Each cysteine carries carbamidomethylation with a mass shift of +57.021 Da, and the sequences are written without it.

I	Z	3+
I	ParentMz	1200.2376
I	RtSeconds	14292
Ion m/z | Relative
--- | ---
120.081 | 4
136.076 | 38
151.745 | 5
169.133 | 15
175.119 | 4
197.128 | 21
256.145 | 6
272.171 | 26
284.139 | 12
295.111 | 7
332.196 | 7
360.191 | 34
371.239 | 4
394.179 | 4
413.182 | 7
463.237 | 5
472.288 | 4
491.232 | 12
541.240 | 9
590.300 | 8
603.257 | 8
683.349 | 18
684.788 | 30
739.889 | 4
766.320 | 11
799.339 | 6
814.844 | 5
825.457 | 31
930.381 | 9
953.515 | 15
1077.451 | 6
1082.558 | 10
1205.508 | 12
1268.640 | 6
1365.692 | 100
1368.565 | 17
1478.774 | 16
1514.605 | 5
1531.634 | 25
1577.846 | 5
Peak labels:
y1: 175.119
y2: 272.171
y3: 371.239
y4: 472.288
y7: 825.457
y8: 953.515
y9: 1082.558
y10: 1268.640
y11: 1365.692
y11²⁺: 683.349
y12: 1478.774
y12²⁺: 739.889
y13: 1577.846
b7: 799.339
b8: 930.381
b9: 1077.451
b10: 1205.508
b11: 1368.565
b12: 1531.634
b12-NH3: 1514.605
int. PV-CO: 169.133
int. PV: 197.128
int. PW-CO: 256.145
int. PW: 284.139
int. YM: 295.111
int. YPV: 360.191
int. VYM: 394.179
int. PWE: 413.182
int. PVYM: 491.232
int. PWEQ: 541.240
int. PVYMV: 590.300
immonium F: 120.081
immonium Y: 136.076
Shortlist:
1) MPQEQGQMFQYYPVYMVLPWEQPQQTVPR, almost certain
Modifications: none; Formula: C165H240N40O45S3; Precursor error: +0.7 ppm; Intensity explained: 88%; From protein: Odontogenic ameloblast-associated protein (ODAM, A1E959); Species: Homo sapiens

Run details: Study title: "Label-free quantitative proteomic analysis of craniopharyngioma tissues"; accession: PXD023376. Sampled organism(s): Homo sapiens. Sample details: material: tumor tissue; clinical group: adamantinomatous craniopharyngioma. The digesting enzyme was trypsin. Instrument: Q Exactive Plus (fragmentation by HCD).